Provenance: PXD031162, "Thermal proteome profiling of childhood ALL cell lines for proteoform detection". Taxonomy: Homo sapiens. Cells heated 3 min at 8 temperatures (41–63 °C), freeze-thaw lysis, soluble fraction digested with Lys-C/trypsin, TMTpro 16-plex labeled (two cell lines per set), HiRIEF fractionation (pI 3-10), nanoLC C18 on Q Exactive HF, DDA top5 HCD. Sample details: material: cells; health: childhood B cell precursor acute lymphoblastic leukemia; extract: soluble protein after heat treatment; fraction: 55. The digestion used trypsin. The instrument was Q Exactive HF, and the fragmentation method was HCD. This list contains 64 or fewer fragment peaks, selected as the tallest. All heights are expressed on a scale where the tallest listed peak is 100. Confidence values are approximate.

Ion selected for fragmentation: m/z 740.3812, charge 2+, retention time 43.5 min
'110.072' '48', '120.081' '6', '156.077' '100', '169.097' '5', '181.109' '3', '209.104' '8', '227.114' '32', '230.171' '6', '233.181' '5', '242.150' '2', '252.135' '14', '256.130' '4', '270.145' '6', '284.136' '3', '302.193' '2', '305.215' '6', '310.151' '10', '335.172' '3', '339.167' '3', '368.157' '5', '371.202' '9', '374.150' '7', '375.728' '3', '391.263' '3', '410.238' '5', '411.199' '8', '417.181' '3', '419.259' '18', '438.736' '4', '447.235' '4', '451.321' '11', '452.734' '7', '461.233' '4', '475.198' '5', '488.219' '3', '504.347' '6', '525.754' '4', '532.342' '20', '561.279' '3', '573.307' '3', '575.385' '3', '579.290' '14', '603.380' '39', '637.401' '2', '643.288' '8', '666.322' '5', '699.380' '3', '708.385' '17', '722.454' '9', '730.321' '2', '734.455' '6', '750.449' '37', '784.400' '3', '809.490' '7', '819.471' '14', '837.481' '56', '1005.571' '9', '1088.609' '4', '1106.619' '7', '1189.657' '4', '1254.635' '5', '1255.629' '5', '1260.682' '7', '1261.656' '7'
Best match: [TMTpro]-NLAFSPATM[Oxidation]AH
Confidence in the match: very strong
Formula: C59[13C]7H103N15[15N]2O19S; Theoretical neutral mass: 1478.7512 Da; Precursor mass error: -2.3 ppm; Intensity explained: 81%; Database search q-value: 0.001; Species: Homo sapiens; Stretches of unproven order: P6-A7
Matched peaks:
y1: 156.077
b5: 837.481
immonium H: 110.072
b3: 603.380
b4: 750.449
y2: 227.114
b2: 532.342
b1: 419.259
precursor-CH4SO(2+): 708.385
y6-CH4SO: 579.290
int PAT-H2O: 252.135
b5-H2O: 819.471
y3-CH4SO: 310.151
b7: 1005.571
a4: 722.454
y6: 643.288
y4-CH4SO: 411.199
y2-H2O: 209.104
y3: 374.150
b8: 1106.619
a5: 809.490
int PAT: 270.145
a2: 504.347
whole tag: 305.215
immonium F: 120.081
y4: 475.198
int PA: 169.097
y7-CH4SO: 666.322
b9-CH4SO: 1189.657
b8-H2O: 1088.609
int SPA: 256.130
int PATM[Oxidation]A: 488.219
a1: 391.263
int PATM[Oxidation]: 417.181
a3: 575.385
y7: 730.321